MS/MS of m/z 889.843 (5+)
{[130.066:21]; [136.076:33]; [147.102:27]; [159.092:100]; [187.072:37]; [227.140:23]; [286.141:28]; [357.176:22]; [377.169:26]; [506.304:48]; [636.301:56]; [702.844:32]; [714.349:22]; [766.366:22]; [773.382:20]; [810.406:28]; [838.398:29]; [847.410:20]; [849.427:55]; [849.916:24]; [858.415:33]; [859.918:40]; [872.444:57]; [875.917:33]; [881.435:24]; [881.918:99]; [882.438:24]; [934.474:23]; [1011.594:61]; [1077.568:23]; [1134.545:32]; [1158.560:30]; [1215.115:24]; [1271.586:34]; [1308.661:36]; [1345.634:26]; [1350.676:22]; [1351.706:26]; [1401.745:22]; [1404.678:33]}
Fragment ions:
* 1011.59 = y(9)
* 506.30 = y(9)(2+)
* 1158.56 = y(21)(2+)
* 1215.12 = y(22)(2+)
* 810.41 = y(22)(3+)
* 872.44 = y(24)(3+)
* 934.47 = y(25)(3+)
* 187.07 = b(2)
* 286.14 = b(3)
* 357.18 = b(4)
* 1134.55 = b(10)
* 1345.63 = b(12)
* 766.37 = b(13)(2+)
* 136.08 = immonium Y
* 159.09 = immonium W
Best candidate: DAVALEDKEYPNWLWSVLDSDHVVEHAAEDPEGQALLKR
Assignment confidence: fairly high, 90%
Mods: none
Bond coverage: 11 of 38
From protein: Large ribosomal subunit protein mL54 (MRPL37, P36532)
Protein positions: 46-84
Observed mass: 4444.179 Da
Residues whose order the peaks leave open: D1-A2, L5-Y10, P11-N12, S16-V17, D19-D30, P31-R39

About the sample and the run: The sample originates from Saccharomyces cerevisiae. The sample: material: mitochondria; genotype: fmp40 deletion; method: Orbitrap Exploris 480, DDA positive mode. Proteolytic enzyme: trypsin. Peptide fragmentation: HCD.